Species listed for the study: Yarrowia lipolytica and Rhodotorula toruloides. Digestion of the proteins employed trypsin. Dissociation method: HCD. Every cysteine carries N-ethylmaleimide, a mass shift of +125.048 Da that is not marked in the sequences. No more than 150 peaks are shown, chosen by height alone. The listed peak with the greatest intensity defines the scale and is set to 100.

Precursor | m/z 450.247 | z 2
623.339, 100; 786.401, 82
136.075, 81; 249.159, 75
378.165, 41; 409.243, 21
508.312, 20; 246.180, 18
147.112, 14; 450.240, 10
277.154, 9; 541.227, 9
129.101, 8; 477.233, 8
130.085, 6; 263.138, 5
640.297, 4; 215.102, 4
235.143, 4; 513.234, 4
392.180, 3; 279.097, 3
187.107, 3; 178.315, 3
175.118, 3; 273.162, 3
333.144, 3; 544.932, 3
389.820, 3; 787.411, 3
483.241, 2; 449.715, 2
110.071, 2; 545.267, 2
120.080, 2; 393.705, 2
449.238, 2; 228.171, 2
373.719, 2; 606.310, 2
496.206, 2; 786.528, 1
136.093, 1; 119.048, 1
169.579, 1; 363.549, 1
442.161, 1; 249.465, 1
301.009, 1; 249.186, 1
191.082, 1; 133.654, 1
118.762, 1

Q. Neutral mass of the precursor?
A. Mass (neutral) 898.479 Da, computed as (m/z − 1.00728) × 2.

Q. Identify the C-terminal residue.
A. Lysine, symbol K.

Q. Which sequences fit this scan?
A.
  LYDVYVK, probability 0.99

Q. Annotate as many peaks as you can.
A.
ion	m/z
y5	623.339
y6	786.401
imm(Y)	136.075
a2	249.159
internal-YDV	378.165
y3	409.243
y4	508.312
y2	246.180
y1	147.112
b2	277.154
internal-YDVY	541.227
y1-H2O	129.101
internal-DVYV	477.233
y1-NH3	130.085
internal-VY	263.138
internal-DV	215.102
internal-VY-CO	235.143
b3	392.180
internal-YD	279.097
internal-DV-CO	187.107
y6 iso1	787.411
y6²⁺	393.705
y2-H2O	228.171
y5-NH3	606.310

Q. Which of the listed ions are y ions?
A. y1, y2, y3, y4, y5 and y6.

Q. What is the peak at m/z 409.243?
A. Ion y3 is the peak at m/z 409.243: the last 3 residues (YVK), charge 1+.

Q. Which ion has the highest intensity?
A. m/z 623.339 is due to y5, that is, the last 5 residues (DVYVK), charge 1+.

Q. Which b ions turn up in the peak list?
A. b2 and b3.